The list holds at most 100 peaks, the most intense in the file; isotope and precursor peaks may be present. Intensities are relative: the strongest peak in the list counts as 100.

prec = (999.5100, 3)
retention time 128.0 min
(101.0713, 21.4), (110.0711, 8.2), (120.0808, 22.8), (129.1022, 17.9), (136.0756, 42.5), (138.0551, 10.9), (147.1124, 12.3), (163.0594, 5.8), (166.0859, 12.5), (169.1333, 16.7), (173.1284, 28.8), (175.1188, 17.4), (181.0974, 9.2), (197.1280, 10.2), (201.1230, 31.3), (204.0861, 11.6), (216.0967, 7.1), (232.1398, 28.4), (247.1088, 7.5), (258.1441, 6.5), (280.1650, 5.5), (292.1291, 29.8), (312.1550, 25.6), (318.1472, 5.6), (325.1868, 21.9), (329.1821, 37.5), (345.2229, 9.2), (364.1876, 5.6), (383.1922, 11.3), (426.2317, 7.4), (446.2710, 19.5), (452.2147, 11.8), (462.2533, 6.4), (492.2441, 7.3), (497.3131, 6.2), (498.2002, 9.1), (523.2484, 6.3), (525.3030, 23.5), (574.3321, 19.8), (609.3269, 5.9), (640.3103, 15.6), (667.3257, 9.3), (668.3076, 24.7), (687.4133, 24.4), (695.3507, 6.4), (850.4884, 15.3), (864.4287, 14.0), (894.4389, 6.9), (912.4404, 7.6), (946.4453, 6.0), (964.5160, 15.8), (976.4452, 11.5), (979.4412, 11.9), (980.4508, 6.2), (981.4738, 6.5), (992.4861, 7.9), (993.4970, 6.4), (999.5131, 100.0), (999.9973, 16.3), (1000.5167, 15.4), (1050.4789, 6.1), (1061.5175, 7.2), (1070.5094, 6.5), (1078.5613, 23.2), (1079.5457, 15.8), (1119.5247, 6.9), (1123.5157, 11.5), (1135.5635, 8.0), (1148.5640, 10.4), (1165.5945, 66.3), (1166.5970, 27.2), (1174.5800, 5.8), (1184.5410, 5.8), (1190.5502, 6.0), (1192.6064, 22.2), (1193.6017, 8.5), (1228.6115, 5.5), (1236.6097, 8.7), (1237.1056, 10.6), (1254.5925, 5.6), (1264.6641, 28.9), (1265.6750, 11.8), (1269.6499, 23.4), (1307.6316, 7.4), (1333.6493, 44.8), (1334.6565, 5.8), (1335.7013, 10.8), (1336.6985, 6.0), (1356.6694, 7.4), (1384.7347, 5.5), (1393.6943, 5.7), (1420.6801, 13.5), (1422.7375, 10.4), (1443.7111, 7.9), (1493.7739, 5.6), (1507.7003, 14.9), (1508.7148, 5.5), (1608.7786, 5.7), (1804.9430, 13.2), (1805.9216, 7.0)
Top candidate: TVQPVPMGPDGLPVDASAVSNNYIQTLGR
Match confidence: secure
Formula: C130H210N36O43S
Mass error: +0.3 ppm
Share of listed intensity explained: 56%
Measured neutral mass: 2995.508 Da
Annotated peaks: immonium Q = 101.0713; immonium Y = 136.0756; internal PV-CO = 169.1333; a2 = 173.1284; y1 = 175.1188; internal PV = 197.1280; b2 = 201.1230; y2 = 232.1398; internal SAV = 258.1441; b3-NH3 = 312.1550; internal VQP = 325.1868; b3 = 329.1821; y3 = 345.2229; internal PDGL = 383.1922; b4 = 426.2317; y4 = 446.2710; internal PMGPD = 498.2002; b5 = 525.3030; y5 = 574.3321; y6 = 687.4133; y17-NH3++ = 894.4389; y8 = 964.5160; p+++ = 999.5131; b11-H2O = 1061.5175; y9 = 1078.5613; y10-NH3 = 1148.5640; y10 = 1165.5945; y10 13C = 1166.5970; b12-H2O = 1174.5800; b12 = 1192.6064; b12 13C = 1193.6017; y24++ = 1236.6097; y24++ 13C = 1237.1056; y11 = 1264.6641; y11 13C = 1265.6750; y12 = 1335.7013; y12 13C = 1336.6985; y13 = 1422.7375; y14 = 1493.7739; y15 = 1608.7786
Likely also present: SIYQSSPLFGM[+15.9949]YFSVEK [z=2] - y1 = 147.1124; b3 = 364.1876; y4 = 462.2533; b4 = 492.2441; y5 = 609.3269; y8 = 976.4452; y9 = 1123.5157; y11 = 1333.6493; y12 = 1420.6801

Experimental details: Organism: Mus musculus. Recorded for this sample: genotype: wild type; material: intestine; extract: integral membrane fraction (carbonate-extracted); time: adult. Proteolytic enzyme: trypsin.